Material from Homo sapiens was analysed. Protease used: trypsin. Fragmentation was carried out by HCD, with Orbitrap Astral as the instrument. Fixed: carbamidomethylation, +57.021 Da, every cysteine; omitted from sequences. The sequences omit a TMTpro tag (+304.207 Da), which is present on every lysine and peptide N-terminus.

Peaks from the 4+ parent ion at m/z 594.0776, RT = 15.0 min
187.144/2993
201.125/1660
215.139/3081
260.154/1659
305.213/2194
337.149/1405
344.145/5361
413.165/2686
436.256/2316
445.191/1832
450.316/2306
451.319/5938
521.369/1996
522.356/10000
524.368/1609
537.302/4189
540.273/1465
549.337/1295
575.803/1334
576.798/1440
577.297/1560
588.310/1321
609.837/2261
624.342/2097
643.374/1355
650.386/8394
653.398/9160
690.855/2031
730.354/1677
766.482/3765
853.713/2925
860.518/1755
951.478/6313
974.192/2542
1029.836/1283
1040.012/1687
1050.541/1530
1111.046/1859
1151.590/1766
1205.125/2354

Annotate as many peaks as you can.
451.319: y1 +K | 522.356: y2 +A | 653.398: y3 +M | 766.482: y4 +I | 436.256: b1 +M | 537.302: b2 +T | 650.386: b3 +L | 951.478: b6 +ADD | 1050.541: b7 +V | 1151.590: b8 +T | 187.144: int(TL-CO) | 201.125: int(VT) | 215.139: int(TL) | 344.145: int(LDD) | 445.191: int(TLDD) | 305.213: whole tag

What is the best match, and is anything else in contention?
MTLADDVTLDDLIMAK, probability 0.99

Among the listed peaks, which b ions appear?
b1, b2, b3, b6, b7 and b8.